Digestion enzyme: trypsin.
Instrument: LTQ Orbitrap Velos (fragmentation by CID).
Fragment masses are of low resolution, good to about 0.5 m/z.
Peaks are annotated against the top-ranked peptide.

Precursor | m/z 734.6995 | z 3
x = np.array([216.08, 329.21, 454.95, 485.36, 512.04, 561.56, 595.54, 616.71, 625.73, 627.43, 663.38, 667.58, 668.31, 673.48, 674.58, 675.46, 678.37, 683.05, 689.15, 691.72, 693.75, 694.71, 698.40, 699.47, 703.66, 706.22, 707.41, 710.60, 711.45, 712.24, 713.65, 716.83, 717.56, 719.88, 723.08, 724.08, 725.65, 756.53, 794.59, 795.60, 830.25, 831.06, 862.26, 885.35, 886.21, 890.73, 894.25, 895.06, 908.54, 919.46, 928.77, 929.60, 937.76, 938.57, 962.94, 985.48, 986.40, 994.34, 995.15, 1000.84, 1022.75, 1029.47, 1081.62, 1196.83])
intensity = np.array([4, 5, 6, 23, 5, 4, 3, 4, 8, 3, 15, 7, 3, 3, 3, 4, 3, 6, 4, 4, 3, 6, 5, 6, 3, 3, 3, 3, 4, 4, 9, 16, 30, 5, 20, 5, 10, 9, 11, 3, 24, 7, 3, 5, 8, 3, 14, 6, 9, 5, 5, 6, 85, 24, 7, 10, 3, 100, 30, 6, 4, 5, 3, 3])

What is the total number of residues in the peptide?
The peptide has 19 residues.

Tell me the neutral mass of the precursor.
Take the m/z, subtract 1.00728, multiply what remains by 3, and you get 2201.077 Da.

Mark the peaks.
627.43 y_5; 698.40 y_6 +A; 908.54 y_8 +PL; 1022.75 y_9 +N; 512.04 y_9(2+); 561.56 y_10(2+) +V; 683.05 y_12(2+) +DQ; 756.53 y_13(2+) +M(+15.99); 830.25 y_14(2+) +F; 894.25 y_15(2+) +Q; 937.76 y_16(2+) +S; 994.34 y_17(2+) +L; 216.08 b_2 +SQ; 329.21 b_3 +L; 1081.62 b_9; 663.38 a_6 or y_17(3+); 985.48 y_17-NH3(2+) or y_17-H2O(2+)

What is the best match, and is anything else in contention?
SQLSQFM(+15.99)DQVNPLAELTHK
Probability: 0.99

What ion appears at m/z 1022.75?
m/z 1022.75: y_9, the last 9 residues (NPLAELTHK), charge 1+.

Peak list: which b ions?
b2, b3 and b9.

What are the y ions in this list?
y5, y6, y8, y9, y10, y12, y13, y14, y15, y16 and y17.